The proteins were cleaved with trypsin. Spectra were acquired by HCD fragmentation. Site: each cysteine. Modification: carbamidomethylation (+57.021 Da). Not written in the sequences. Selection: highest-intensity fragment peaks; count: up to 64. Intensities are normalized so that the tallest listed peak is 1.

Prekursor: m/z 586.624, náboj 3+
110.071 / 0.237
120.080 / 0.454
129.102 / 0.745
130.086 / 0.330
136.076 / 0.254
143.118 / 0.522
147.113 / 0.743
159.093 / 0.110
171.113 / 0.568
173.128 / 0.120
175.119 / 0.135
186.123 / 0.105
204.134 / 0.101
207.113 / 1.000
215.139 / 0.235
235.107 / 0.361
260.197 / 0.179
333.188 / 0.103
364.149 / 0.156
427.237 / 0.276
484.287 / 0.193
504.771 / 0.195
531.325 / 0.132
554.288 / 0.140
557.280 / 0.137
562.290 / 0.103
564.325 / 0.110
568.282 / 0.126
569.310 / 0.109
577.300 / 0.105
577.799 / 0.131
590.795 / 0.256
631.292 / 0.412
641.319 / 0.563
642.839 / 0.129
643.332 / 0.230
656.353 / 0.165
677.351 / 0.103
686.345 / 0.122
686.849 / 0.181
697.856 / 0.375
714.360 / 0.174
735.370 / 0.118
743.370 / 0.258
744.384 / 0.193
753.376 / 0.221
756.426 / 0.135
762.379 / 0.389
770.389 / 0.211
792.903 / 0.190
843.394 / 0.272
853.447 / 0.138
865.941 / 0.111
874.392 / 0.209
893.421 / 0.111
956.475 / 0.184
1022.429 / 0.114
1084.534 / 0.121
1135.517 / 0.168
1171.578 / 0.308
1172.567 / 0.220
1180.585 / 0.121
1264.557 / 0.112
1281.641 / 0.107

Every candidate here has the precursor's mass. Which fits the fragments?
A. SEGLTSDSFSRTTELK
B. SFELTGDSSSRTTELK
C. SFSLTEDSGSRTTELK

B, SFELTGDSSSRTTELK.

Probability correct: 0.99
Peaks accounted for: 120.080 imm. F | 129.102 y1-H2O+ | 130.086 y1-NH3+ | 147.113 y1+ | 207.113 a2+ | 235.107 b2+ | 260.197 y2+ | 364.149 b3+ | 504.771 y9++ | 562.290 y10++ | 590.795 y11++ | 641.319 y12++ | 697.856 y13++ | 753.376 y14-H2O++ | 762.379 y14++ | 1180.585 y11+ | 1281.641 y12+